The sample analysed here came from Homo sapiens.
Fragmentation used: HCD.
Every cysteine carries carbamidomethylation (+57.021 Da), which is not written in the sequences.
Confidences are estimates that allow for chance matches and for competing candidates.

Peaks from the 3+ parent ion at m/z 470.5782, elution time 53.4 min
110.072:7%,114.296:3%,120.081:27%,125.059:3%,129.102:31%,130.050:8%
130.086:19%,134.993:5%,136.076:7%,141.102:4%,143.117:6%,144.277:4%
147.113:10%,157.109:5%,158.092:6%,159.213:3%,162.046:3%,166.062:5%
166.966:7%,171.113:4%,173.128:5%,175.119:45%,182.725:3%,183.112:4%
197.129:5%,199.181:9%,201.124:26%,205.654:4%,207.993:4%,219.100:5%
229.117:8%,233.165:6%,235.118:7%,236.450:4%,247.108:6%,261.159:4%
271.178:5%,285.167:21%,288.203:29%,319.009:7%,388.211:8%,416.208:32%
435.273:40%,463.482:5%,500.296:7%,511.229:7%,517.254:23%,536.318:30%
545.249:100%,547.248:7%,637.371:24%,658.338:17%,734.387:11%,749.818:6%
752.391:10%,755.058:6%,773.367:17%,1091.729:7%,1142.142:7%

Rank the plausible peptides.
RQMELDTTFLR (confident)

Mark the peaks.
y1 175.119
y2 288.203
y3 435.273
y4 536.318
y5 637.371
y6 752.391
b2 285.167
b3 416.208
b4 545.249
b5 658.338
b6 773.367
y1-H2O 157.109
y1-NH3 158.092
y2-NH3 271.178
y6-H2O 734.387
a3 388.211
a4 517.254
int LD-CO 201.124
int LD 229.117
int FL-CO 233.165
int FL 261.159
imm. F 120.081